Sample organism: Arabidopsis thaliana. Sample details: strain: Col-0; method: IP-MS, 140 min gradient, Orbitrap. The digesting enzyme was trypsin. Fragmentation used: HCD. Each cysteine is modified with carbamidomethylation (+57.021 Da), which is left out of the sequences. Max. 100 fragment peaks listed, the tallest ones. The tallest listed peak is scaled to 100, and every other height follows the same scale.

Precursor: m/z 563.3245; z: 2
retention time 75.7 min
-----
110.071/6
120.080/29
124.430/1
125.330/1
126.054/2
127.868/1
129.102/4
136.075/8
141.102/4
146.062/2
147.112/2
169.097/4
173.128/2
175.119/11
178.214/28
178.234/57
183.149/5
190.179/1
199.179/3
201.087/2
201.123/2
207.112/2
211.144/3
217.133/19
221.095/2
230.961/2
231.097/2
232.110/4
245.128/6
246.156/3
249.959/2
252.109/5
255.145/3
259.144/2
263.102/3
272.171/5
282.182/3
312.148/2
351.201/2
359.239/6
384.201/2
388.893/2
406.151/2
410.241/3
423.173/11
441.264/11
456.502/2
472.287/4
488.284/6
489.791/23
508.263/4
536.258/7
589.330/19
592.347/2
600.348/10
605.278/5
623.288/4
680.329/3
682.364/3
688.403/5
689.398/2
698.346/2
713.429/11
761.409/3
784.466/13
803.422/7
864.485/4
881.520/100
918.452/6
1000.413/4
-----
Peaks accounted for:
- 175.119: y1 +R
- 272.171: y2 +P
- 472.287: y4 +SI
- 600.348: y5 +Q
- 713.429: y6 +L
- 784.466: y7 +A
- 881.520: y8 +P
- 441.264: y8 2+
- 489.791: y9 2+ +P
- 245.128: b2 +FP
- 255.145: y2-NH3
- 864.485: y8-NH3
- 217.133: a2
- 141.102: int(PA-CO)
- 169.097: int(PA)
- 173.128: int(SI-CO)
- 183.149: int(IP-CO)
- 201.123: int(SI)
- 211.144: int(IP)
- 282.182: int(PAL)
- 410.241: int(PALQ)
- 120.080: imm. F
Plausible peptides:
- FPPALQSIPR: confident, 99%
Modified residues: none
Error: +0.2 ppm
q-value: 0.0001
Order not fixed by the main ion series: S7-I8
Another precursor seems to contribute: HNGNISFDDVTEIAR/3 at m/z 563.27, with y2 246.156, b2 252.109, y3 359.239, b4 423.173, y4 488.284, b5 536.258, y5 589.330, b6 623.288, y6 688.403, y7 803.422, y8 918.452, b9 1000.413